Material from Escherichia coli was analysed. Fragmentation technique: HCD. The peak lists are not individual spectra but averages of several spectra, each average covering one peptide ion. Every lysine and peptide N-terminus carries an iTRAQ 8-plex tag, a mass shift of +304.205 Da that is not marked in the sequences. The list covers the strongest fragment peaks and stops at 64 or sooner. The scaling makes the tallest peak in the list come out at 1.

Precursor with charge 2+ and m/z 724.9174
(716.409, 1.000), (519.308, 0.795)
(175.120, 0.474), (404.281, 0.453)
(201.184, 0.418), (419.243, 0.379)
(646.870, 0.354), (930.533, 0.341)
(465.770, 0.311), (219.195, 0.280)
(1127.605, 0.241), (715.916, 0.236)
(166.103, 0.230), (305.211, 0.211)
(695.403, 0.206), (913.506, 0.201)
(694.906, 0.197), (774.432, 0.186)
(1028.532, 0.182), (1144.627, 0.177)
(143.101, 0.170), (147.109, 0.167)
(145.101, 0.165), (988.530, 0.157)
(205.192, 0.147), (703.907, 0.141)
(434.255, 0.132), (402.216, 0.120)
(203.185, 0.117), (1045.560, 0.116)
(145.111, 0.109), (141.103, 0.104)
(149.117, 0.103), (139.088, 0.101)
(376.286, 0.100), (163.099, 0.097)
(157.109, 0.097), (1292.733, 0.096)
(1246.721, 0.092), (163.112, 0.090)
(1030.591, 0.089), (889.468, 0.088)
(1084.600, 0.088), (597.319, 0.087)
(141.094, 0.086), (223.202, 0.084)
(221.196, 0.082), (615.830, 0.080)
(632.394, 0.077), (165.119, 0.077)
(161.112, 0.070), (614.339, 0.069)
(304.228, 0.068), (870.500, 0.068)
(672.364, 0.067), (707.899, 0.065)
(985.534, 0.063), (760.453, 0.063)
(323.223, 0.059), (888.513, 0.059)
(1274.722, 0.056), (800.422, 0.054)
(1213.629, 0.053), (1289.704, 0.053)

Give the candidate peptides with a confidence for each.
VDLQNRPFR (almost certain)

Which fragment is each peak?
  716.409 precursor-NH3^2
  519.308 b2
  175.120 y1
  404.281 b1
  419.243 y3
  930.533 y7
  465.770 y7^2
  715.916 precursor-H2O^2
  305.211 cleaved tag
  913.506 y7-NH3
  1028.532 y8-NH3
  402.216 y3-NH3
  1045.560 y8
  376.286 a1
  157.109 y1-H2O
  1246.721 a8
  1030.591 b6
  632.394 b3
  672.364 y5-NH3
  760.453 b4
  1274.722 b8
  800.422 y6-NH3

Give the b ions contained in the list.
b1, b2, b3, b4, b6 and b8.

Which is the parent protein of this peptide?
Thioredoxin reductase (trxB, P0A9P4), residues 88 to 96.